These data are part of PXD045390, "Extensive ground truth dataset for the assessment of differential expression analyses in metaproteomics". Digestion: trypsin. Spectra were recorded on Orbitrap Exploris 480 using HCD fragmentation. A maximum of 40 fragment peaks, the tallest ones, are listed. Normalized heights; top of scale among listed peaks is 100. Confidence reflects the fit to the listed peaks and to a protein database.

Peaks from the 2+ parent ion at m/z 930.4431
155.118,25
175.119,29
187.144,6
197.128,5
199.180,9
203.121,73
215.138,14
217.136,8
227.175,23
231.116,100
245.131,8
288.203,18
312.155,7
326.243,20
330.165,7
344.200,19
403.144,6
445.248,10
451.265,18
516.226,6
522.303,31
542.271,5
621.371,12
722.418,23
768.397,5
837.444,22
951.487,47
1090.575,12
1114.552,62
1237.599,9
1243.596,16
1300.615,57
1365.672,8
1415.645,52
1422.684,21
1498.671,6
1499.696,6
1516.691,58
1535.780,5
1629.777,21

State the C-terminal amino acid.
Arginine [R].

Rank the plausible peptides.
VMLTDGEYNDTVAYIR
Confidence in the match: firm, 99%
Alternatives: -

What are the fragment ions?
y1 at 175.119 | int. LT-CO at 187.144 | int. LT-H2O at 197.128 | a2 at 203.121 | int. LT at 215.138 | int. ML-CO at 217.136 | b2 at 231.116 | int. ML at 245.131 | y2 at 288.203 | int. LTD-H2O at 312.155 | int. LTD at 330.165 | b3 at 344.200 | int. TDGE at 403.144 | b4 at 445.248 | y3 at 451.265 | y4 at 522.303 | y5 at 621.371 | y6 at 722.418 | y7 at 837.444 | y8 at 951.487 | y9 at 1114.552 | y10 at 1243.596 | y11 at 1300.615 | y12 at 1415.645 | y13-H2O at 1498.671 | y13 at 1516.691 | y14 at 1629.777
Probable co-eluting peptide: IIVLGGAM(ox)GTTTLNADAVK, 2+, precursor 931.01. Ions: b2 at 227.175 | b3 at 326.243 | y11 at 1090.575 | y14 at 1365.672 | y15 at 1422.684 | y16 at 1535.780